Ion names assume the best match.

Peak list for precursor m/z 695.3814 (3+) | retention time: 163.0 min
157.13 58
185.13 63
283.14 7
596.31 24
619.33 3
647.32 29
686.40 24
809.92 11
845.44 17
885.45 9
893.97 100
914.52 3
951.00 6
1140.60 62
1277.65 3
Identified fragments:
a2	157.13
b2	185.13
int PAN	283.14
y16 3+	596.31
int PANINH	647.32
y6	686.40
y14 2+	809.92
y15 2+	845.44
y16-NH3 2+	885.45
y16 2+	893.97
y8	914.52
y10	1140.60
y11	1277.65
Candidates, best first:
1) AIIPANINHPEVEPMIIGR (0.90)
Theoretical neutral mass: 2083.1248 Da
Intensity explained: 98%
Bond coverage: 8 of 18
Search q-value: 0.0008
Precursor neutral mass: 2083.122 Da

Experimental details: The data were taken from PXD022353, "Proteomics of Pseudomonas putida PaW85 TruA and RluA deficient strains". The origin of the sample is Pseudomonas putida KT2440. Sample conditions: strain: PaW85 (KT2440 isogenic); material: whole cells; genotype: truA deletion; medium: M9 glucose + casamino acids; time: mid-log phase. The sample was digested using trypsin. The instrument was LTQ Orbitrap XL.